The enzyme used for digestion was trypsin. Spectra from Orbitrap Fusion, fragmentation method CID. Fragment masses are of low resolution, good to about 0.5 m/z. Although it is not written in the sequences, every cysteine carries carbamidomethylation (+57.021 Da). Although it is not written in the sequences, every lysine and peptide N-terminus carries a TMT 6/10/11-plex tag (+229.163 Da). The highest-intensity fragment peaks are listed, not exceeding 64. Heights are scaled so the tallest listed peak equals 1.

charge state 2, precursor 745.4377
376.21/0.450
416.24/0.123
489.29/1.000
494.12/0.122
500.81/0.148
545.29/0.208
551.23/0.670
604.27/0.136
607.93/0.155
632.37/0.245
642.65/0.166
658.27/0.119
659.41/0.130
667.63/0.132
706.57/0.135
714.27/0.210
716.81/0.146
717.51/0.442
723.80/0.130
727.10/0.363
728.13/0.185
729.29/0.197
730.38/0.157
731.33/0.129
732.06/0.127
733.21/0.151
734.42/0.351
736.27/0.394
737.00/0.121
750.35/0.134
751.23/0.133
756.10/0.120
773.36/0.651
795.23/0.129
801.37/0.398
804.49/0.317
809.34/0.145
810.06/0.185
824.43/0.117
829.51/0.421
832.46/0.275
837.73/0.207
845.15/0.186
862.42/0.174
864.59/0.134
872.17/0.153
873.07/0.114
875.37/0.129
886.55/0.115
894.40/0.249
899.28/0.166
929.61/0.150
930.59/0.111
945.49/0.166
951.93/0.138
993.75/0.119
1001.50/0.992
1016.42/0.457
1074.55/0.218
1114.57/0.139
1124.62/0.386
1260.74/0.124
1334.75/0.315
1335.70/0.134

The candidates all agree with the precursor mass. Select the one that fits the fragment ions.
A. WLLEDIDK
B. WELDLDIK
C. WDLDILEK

Selected: B, WELDLDIK.

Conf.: secure, 99%
Peak identities: 376.21 = y1, 489.29 = y2, 604.27 = y3, 717.51 = y4, 832.46 = y5, 945.49 = y6, 1074.55 = y7, 416.24 = b1, 545.29 = b2, 658.27 = b3, 773.36 = b4, 886.55 = b5, 1001.50 = b6, 1114.57 = b7, 736.27 = p-H2O^2